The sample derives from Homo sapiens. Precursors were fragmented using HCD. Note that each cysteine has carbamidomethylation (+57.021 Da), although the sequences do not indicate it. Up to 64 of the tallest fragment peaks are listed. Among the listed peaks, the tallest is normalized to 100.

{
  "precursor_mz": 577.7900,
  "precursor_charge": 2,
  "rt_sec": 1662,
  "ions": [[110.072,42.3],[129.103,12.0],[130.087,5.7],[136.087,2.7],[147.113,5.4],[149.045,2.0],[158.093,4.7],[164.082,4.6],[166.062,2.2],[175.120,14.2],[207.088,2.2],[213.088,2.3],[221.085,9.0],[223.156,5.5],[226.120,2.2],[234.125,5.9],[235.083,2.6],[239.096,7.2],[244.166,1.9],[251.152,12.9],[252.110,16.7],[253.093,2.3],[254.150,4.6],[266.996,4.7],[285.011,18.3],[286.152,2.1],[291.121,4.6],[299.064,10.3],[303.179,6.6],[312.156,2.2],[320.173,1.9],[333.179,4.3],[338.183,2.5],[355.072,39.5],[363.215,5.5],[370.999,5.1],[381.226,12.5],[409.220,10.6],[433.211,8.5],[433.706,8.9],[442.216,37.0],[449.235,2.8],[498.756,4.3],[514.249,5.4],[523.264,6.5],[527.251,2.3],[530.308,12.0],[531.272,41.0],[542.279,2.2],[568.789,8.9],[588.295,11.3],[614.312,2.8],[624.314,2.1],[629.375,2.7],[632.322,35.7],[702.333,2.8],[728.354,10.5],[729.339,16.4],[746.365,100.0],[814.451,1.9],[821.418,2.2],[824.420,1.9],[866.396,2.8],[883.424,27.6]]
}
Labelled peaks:
175.120 y(1)
303.179 y(3)
531.272 y(5)
632.322 y(6)
746.365 y(7)
883.424 y(8)
442.216 y(8) 2+
498.756 y(9) 2+
542.279 y(10) 2+
409.220 b(4)
523.264 b(5)
624.314 b(6)
158.093 y(1)-NH3
286.152 y(3)-NH3
514.249 y(5)-NH3
614.312 y(6)-H2O
728.354 y(7)-H2O
729.339 y(7)-NH3
866.396 y(8)-NH3
433.211 y(8)-H2O 2+
433.706 y(8)-NH3 2+
254.150 b(3)-H2O
244.166 a(3)
381.226 a(4)
568.789 parent-H2O 2+
223.156 int. LH-CO
251.152 int. LH
252.110 int. HN
320.173 int. SLH-H2O
338.183 int. SLH
110.072 imm. H
Candidate: ASLHNTPMGAR
Assignment confidence: high
Calculated monoisotopic mass: 1153.5662 Da
Precursor mass error: -0.7 ppm
Share of listed intensity explained: 69%
Source protein: Activator of basal transcription 1 (ABT1, Q9ULW3)
Observed mass: 1153.565 Da
Residues whose order the peaks leave open: P7-M8, G9-A10